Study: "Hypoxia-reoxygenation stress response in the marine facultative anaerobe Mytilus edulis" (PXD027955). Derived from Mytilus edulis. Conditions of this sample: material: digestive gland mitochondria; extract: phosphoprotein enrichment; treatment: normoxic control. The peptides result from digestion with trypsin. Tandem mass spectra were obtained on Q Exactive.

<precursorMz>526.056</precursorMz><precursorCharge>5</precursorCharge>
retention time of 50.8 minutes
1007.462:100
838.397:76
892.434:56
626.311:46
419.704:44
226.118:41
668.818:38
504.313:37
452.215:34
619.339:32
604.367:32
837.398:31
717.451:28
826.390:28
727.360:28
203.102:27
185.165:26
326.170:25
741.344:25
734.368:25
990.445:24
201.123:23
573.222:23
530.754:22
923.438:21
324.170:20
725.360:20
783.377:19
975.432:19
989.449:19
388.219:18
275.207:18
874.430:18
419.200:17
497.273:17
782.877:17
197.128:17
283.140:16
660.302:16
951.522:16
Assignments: 275.207 y2+ +KK | 504.313 y4+ +TQ | 619.339 y5+ +D | 734.368 y6+ +D | 892.434 y8+ +GT | 1007.462 y9+ +N[+0.9840] | 668.818 y12++ +SNK | 725.360 y13++ +L | 782.877 y14++ +D | 826.390 y15++ +S | 203.102 b2+ +TT | 874.430 y8-H2O+ | 989.449 y9-H2O+ | 660.302 y12-NH3++ | 197.128 int(PV) | 201.123 int(LS) | 326.170 int(PVE) | 783.377 y14++ iso1
Shortlist:
1) TTGDKPVEFSDLSNKN[+0.9840]GTDDTQKK (very likely, 90%)
Mods: deamidation on N16
Formula: C109H176N30O45
Cleavages seen: 11 of 23
Protein match: Tyrosine-protein kinase (MEDL_6393, A0A8S3Q462)
Neutral mass: 2625.244 Da